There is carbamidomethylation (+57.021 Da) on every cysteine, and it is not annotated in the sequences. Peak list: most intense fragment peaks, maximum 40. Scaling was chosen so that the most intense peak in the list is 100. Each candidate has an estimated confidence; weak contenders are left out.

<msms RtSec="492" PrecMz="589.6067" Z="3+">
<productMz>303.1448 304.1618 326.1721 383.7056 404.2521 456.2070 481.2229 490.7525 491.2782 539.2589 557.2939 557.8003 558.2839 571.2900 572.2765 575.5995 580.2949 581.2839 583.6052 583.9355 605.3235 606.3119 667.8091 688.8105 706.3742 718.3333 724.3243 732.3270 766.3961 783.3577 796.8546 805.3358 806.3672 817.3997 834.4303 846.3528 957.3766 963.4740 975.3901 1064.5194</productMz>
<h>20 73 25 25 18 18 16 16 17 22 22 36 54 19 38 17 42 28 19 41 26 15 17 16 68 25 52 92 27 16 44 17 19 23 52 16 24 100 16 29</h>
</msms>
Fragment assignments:
304.1618 → y2 +ER
805.3358 → y6
481.2229 → y7(2+) +R
688.8105 → y12(2+)
724.3243 → y13(2+) +A
539.2589 → b10(2+)
667.8091 → b12(2+) +EQ
732.3270 → b13(2+) +E
796.8546 → b14(2+) +E
303.1448 → b2-NH3
583.6052 → p-H2O(3+)
583.9355 → p-NH3(3+)
Sequence: YRASGAAERDEQEER (99%)
Monoisotopic mass: 1765.7980 Da; Precursor mass error: +0.2 ppm; Cleavages seen: 8 of 14; Source protein: Small ribosomal subunit protein uS2 (rpsB, Q1D1H9); Position in protein: 231-245; Observed mass: 1765.798 Da; Stretches of unproven order: Y1-R2, S4-E8, E11-Q12

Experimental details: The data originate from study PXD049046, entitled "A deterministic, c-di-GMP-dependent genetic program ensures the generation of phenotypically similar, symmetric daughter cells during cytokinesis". Origin (species): Myxococcus xanthus. Experimental condition: material: cells; treatment: biotin 100 µM and cephalexin 35 µg/ml; time: 4 h; medium: 1% CTT liquid medium; extract: streptavidin enrichment of biotinylated proteins, on-bead tryptic digest. Protease used: trypsin. The fragmentation method was HCD, and the measurements were made on Orbitrap Exploris 480.